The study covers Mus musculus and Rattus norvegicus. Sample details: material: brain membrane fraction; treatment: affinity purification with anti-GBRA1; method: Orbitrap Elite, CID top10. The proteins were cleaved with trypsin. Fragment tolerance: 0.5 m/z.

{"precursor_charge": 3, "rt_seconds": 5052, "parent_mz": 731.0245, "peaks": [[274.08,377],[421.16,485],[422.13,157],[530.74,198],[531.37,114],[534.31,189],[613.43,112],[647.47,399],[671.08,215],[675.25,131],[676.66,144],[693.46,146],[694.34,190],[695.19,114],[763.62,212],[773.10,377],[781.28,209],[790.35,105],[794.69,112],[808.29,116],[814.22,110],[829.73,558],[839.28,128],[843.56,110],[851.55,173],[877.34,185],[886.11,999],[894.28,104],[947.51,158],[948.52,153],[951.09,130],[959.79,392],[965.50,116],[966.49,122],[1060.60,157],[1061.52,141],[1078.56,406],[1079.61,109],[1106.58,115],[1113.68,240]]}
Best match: IYQGTEADSIFS[Formyl]GFLIFPSA
Est. probability: 90%
Modified residues: formylation on S12; Bond coverage: 9 of 19; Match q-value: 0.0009
Fragment assignments: 886.11 (b16^2) | 829.73 (b15^2) | 421.16 (y4) | 1078.56 (b10) | 647.47 (y6) | 959.79 (b17^2) | 773.10 (b14^2) | 274.08 (y3) | 1113.68 (y10) | 671.08 (b12^2) | 534.31 (y5) | 851.55 (y8) | 947.51 (b9-18) | 422.13 (y4+i) | 1060.60 (b10-18) | 966.49 (y9) | 965.50 (b9) | 613.43 (b11^2) | 794.69 (y7) | 1079.61 (b10+i)